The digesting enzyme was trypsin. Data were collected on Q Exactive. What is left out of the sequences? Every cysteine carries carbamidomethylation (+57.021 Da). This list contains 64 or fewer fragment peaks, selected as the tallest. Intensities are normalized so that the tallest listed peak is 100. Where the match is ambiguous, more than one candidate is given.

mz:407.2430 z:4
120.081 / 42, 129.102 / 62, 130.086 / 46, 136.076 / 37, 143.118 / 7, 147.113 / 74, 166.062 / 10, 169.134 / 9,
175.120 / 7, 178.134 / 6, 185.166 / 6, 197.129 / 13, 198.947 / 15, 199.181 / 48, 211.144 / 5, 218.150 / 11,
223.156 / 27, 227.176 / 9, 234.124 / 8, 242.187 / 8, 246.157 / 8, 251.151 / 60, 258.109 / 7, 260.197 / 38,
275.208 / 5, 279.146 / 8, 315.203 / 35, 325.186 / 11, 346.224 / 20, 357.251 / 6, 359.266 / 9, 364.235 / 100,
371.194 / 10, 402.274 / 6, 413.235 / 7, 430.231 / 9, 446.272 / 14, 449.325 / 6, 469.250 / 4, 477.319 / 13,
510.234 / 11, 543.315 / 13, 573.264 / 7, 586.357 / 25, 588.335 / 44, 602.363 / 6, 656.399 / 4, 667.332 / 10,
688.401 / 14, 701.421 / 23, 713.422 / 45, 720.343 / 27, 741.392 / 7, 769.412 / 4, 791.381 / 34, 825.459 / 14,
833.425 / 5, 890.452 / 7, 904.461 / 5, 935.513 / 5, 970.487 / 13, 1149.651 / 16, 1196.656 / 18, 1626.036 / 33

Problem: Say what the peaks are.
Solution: 147.113 is y1 +K, 260.197 is y2 +L, 359.266 is y3 +V, 688.401 is y7, 825.459 is y8 +H, 413.235 is y8(2+), 227.176 is b2 +LI, 364.235 is b3 +H, 477.319 is b4 +L, 1196.656 is b11, 129.102 is y1-18, 130.086 is y1-17, 242.187 is y2-18, 935.513 is y9-18, 346.224 is b3-18, 199.181 is a2, 449.325 is a4, 325.186 is PVQ internal

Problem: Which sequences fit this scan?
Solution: LIHLPVQHGSNAVLK
Posterior probability: 0.99

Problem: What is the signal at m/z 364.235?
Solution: For m/z 364.235, the assignment is b3: the first 3 residues (LIH), charge 1+.

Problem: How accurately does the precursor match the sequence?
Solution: The error is +1.0 ppm relative to the theoretical m/z of 407.2426.

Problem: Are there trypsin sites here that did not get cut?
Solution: There are none.